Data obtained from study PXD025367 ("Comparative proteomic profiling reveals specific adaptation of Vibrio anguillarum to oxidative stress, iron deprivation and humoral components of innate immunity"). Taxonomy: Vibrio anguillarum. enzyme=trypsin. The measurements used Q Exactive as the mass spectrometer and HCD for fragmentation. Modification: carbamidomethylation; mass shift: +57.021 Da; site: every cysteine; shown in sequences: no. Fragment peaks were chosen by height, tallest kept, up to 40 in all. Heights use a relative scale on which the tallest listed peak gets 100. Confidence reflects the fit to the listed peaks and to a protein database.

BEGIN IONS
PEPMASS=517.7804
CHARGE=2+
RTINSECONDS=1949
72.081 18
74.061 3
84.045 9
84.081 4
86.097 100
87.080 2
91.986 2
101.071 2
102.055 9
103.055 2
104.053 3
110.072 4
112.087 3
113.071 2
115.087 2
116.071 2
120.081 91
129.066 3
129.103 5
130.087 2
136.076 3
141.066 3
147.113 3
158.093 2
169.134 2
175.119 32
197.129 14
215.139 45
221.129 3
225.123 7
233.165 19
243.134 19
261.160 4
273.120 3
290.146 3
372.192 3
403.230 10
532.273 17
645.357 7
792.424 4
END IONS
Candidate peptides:
1. ELFIELDR [very high, 99%]
Molecular formula: C47H75N11O15
Monoisotopic mass: 1033.5444 Da
Precursor mass error: +1.8 ppm
Backbone bonds with an ion: 6 of 7
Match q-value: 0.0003
Taxon: Vibrio anguillarum
Order not shown by the fragments: E1-L2
Interpreted peaks:
84.045  imm(E-H2O)
86.097  imm(L/I)
102.055  a1
112.087  imm(R-NH3)
120.081  imm(F)
158.093  y1-NH3
175.119  y1
215.139  a2
225.123  b2-H2O
233.165  LF-CO internal
243.134  b2
261.160  LF internal
273.120  y2-NH3
290.146  y2
372.192  b3-H2O
403.230  y3
532.273  y4
645.357  y5
792.424  y6